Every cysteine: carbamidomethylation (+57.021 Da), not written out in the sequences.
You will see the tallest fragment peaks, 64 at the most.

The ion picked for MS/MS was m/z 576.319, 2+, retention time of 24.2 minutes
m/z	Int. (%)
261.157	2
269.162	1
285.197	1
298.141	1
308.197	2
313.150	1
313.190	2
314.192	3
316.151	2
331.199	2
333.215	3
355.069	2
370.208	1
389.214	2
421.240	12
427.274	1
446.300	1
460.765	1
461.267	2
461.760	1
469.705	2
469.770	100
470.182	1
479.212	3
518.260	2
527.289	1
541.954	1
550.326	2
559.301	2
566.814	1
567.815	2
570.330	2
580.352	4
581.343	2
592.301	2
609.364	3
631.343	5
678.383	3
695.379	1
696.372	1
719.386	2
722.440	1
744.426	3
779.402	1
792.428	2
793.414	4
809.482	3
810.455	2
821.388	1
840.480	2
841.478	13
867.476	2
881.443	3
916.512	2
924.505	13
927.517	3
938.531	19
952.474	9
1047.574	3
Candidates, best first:
  NIDSIYIVSK: 90%
PTMs: none; Elemental formula: C52H86N12O17; Calculated monoisotopic mass: 1150.6234 Da; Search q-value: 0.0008; Protein: TonB-dependent receptor (MXAN_4746, Q1D365); Position in protein: 526-535; Stretches of unproven order: N1-I2, S4-I5, V8-K10
Assignments: 333.22 = y3, 446.30 = y4, 609.36 = y5, 809.48 = y7, 924.51 = y8
Likely also present: VIPPIIEGANK/2 at m/z 575.85, with 261.16 = y2, 389.21 = y4, 518.26 = y5, 631.34 = y6, 744.43 = y7, 841.48 = y8, 938.53 = y9

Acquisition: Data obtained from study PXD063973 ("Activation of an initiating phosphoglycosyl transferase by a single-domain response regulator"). Taxonomy: Myxococcus xanthus DK 1622. Sample details: strain: DK1622 background; material: cells. Enzyme: trypsin. Note that the data were acquired on Orbitrap Exploris 480 with HCD fragmentation.